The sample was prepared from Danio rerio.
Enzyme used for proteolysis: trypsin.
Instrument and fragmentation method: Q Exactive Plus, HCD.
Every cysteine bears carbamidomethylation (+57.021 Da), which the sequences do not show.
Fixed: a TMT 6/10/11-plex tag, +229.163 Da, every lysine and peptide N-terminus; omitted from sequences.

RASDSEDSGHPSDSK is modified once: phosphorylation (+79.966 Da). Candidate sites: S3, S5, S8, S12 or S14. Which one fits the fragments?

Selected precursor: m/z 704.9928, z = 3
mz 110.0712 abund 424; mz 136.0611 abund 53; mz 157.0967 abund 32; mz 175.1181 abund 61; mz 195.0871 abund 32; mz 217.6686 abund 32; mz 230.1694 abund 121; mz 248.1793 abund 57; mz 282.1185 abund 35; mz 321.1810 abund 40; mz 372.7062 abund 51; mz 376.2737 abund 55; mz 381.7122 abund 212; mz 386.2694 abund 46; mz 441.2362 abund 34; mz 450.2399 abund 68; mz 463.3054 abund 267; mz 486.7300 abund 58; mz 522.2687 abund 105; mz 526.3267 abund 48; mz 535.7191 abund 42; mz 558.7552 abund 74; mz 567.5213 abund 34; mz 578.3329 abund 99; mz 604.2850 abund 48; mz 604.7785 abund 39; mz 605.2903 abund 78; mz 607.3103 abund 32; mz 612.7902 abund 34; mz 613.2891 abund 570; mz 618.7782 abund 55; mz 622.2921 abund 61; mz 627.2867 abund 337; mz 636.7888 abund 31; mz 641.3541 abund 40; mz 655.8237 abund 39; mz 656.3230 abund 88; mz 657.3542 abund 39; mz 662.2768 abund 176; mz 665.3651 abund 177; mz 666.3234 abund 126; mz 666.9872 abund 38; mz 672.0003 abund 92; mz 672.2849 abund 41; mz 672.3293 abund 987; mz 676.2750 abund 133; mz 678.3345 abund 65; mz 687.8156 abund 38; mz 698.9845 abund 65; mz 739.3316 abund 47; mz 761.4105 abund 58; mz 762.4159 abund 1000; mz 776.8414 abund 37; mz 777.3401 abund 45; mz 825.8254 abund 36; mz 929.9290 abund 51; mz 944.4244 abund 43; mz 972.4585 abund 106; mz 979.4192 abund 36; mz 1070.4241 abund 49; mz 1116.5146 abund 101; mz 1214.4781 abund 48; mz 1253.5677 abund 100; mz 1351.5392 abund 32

The modified residue is S3: RAS[Phospho]DSEDSGHPSDSK. When tested against y11++ at 687.8156 and b4 at 739.3316, the placement at S3 holds and the placement at S5 does not. Ion evidence (y8++ at 522.2687, b4 at 739.3316 and b7 at 1070.4241) fits S3, not S8. There is a fit between y5++ at 381.7122, y4 at 665.3651 and y5 at 762.4159 and S3, and none between y5++ at 381.7122, y4 at 665.3651 and y5 at 762.4159 and S12.

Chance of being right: 99%
Fragment matches: imm. H (110.07), internal-GH (195.09), whole tag (230.17), internal-SGH (282.12), b4-H3PO4++ (321.18), y5-H2O++ (372.71), y1 (376.27), y5++ (381.71), b1 (386.27), y6-H2O++ (441.24), y6++ (450.24), y2 (463.31), b7-H3PO4++ (486.73), y8++ (522.27), b3-H3PO4 (526.33), b7++ (535.72), b9-H3PO4++ (558.76), y3 (578.33), b10-H3PO4++ (627.29), b4-H3PO4 (641.35), y4 (665.37), parent-H3PO4+++ (672.33), b10++ (676.28), y11++ (687.82), parent-H2O+++ (698.98), b4 (739.33), y5 (762.42), b13-H3PO4++ (776.84), b13-H3PO4++ M+1 (777.34), b13++ (825.83), b7-H3PO4 (972.46), b7 (1070.42), b9-H3PO4 (1116.51), b9 (1214.48), b10-H3PO4 (1253.57), b10 (1351.54)